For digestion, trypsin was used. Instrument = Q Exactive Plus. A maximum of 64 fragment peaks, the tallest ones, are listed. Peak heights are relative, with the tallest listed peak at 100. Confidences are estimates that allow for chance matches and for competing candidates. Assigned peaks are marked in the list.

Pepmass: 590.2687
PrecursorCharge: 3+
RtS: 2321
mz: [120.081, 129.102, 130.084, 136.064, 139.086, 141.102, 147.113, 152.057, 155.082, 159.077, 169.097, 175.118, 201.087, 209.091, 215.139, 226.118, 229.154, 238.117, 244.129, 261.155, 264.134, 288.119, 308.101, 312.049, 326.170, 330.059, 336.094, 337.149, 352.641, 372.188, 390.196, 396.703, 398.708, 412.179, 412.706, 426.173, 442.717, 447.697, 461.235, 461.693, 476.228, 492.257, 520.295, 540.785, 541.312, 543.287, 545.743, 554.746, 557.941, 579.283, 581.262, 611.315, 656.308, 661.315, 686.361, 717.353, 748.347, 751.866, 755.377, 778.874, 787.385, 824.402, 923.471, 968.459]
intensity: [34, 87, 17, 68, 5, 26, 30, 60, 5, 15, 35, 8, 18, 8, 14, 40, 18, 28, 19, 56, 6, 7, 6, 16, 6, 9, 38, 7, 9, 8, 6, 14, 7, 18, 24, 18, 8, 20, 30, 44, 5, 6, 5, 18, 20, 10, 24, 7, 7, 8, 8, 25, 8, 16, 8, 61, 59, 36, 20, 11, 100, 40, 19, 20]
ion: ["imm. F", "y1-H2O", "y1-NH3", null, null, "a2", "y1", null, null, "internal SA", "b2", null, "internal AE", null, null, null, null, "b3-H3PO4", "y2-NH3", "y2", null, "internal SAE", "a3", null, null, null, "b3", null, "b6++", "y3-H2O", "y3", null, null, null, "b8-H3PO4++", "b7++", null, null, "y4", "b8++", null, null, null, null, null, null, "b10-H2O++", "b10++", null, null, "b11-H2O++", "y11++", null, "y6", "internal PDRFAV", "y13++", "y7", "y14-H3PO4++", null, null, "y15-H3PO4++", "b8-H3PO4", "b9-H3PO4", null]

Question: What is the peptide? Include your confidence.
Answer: PAS[+79.9663]PDRFAVSAEAENK
Match confidence: 99%

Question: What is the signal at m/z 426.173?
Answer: The ion b7++ accounts for m/z 426.173: the first 7 residues (PASPDRF), charge 2+.